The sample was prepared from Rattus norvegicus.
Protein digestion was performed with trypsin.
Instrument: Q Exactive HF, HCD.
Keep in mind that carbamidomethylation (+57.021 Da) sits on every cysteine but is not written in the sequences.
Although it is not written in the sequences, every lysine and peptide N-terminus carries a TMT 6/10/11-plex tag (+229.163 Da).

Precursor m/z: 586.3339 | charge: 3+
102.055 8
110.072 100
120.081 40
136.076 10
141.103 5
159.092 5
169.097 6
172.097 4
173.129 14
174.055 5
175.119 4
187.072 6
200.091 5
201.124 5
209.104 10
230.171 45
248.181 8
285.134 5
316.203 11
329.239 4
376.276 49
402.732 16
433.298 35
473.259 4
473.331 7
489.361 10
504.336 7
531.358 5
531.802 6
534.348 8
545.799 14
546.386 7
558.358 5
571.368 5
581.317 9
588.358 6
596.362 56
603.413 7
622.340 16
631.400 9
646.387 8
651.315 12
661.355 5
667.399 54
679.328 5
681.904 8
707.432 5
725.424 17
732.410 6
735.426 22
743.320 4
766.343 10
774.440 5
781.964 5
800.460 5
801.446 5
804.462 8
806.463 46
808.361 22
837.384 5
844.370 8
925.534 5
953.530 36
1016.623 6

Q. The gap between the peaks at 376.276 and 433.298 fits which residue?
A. With a residue mass of 57.021, glycine (G) matches the gap of 57.022.

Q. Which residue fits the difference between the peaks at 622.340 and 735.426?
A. The interval measures 113.086 and matches leucine or isoleucine (L/I), residue mass 113.084.

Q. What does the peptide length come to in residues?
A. The peptide is 12 residues long.

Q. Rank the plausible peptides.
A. TYAGLAFHAYGK (high, 99%)

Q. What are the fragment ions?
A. y1 376.276, y2 433.298, y3 596.362, y4 667.399, y5 804.462, y5^2+ 402.732, b4 622.340, b5 735.426, b6 806.463, b7 953.530, b8^2+ 545.799, b9^2+ 581.317, a5 707.432, a7 925.534, internal HA 209.104, internal FH 285.134, imm. H 110.072, imm. F 120.081, imm. Y 136.076, tag ion 230.171

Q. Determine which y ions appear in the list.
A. y1, y2, y3, y4 and y5.

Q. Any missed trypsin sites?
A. No missed cleavages.